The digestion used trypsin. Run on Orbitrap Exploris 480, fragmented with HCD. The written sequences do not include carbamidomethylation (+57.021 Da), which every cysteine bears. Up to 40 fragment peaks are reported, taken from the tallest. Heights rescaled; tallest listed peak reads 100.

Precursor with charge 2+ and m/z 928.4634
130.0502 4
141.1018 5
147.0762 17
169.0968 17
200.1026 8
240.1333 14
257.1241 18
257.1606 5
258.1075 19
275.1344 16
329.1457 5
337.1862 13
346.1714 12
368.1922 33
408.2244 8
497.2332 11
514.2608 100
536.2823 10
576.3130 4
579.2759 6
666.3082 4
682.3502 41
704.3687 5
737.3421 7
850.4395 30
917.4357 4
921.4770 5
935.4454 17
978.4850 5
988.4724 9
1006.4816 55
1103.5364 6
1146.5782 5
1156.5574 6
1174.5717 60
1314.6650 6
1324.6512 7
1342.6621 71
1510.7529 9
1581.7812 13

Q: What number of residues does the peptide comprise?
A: Number of residues: 20.

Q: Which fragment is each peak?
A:
130.0502 → y1-NH3
141.1018 → a2
147.0762 → y1
169.0968 → b2
200.1026 → AQ internal
240.1333 → APA internal
257.1241 → y2-H2O
258.1075 → y2-NH3
275.1344 → y2
329.1457 → y3-NH3
337.1862 → APAP internal
346.1714 → y3
368.1922 → PAAQ internal
408.2244 → PAPAA internal
497.2332 → y5-NH3
514.2608 → y5
536.2823 → PAPAAQ internal
579.2759 → PPPATD internal
682.3502 → y7
737.3421 → b8
850.4395 → y9
917.4357 → b10-H2O
921.4770 → y10
935.4454 → b10
978.4850 → a11
988.4724 → b11-H2O
1006.4816 → b11
1103.5364 → b12
1146.5782 → a13
1156.5574 → b13-H2O
1174.5717 → b13
1314.6650 → a15
1324.6512 → b15-H2O
1342.6621 → b15
1510.7529 → b17
1581.7812 → b18

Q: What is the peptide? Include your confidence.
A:
- APPPATDSPTAPAPAPAAQQ, probability 0.98

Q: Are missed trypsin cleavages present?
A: None were missed.

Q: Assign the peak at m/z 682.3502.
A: The ion observed at m/z 682.3502 is y7. It represents the last 7 residues (PAPAAQQ), charge 1+.

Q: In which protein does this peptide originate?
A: Conserved hypothetical exported protein (RL2697, Q1MFT7, Rhizobium johnstonii), residues 168 to 187; the same sequence is also encoded elsewhere (other genes: 5).